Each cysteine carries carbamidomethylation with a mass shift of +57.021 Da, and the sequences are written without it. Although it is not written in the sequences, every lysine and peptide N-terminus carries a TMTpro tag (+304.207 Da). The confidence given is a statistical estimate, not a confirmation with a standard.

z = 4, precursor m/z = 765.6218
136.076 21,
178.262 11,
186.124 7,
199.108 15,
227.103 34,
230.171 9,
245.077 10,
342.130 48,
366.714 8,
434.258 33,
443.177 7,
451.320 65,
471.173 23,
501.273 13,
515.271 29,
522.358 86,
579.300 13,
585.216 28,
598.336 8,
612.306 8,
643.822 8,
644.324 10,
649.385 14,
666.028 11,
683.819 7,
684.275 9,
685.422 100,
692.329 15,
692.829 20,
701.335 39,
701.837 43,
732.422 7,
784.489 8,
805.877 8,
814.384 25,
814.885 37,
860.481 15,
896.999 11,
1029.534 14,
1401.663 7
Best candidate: EPTM[Oxidation]QWQEDPEPEDENVYAK [90%]
Modifications: oxidation on M4
Calculated monoisotopic mass: 3058.4363 Da
Precursor mass error: +7.1 ppm
Explained intensity: 49%
Backbone bonds with an ion: 5 of 19
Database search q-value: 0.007
Protein's organism: Mus musculus
Neutral mass: 3058.458 Da
Explained peaks:
136.076 21 "imm. Y",
178.262 11 "none",
186.124 7 "none",
199.108 15 "none",
227.103 34 "none",
230.171 9 "none",
245.077 10 "none",
342.130 48 "internal EDP",
366.714 8 "none",
434.258 33 "b1",
443.177 7 "none",
451.320 65 "y1",
471.173 23 "internal EDPE",
501.273 13 "none",
515.271 29 "none",
522.358 86 "y2",
579.300 13 "none",
585.216 28 "internal PEDEN",
598.336 8 "none",
612.306 8 "none",
643.822 8 "none",
644.324 10 "none",
649.385 14 "none",
666.028 11 "none",
683.819 7 "none",
684.275 9 "none",
685.422 100 "y3",
692.329 15 "none",
692.829 20 "none",
701.335 39 "none",
701.837 43 "none",
732.422 7 "none",
784.489 8 "y4",
805.877 8 "none",
814.384 25 "none",
814.885 37 "none",
860.481 15 "none",
896.999 11 "none",
1029.534 14 "b6-CH4SO",
1401.663 7 "b9-CH4SO"

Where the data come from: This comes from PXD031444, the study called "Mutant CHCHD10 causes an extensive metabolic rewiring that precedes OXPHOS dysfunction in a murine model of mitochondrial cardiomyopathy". Origin (species): Mus musculus. Recorded for this sample: material: heart. Protein digestion was performed with trypsin. Note that the data were acquired on Orbitrap Fusion Lumos with HCD fragmentation.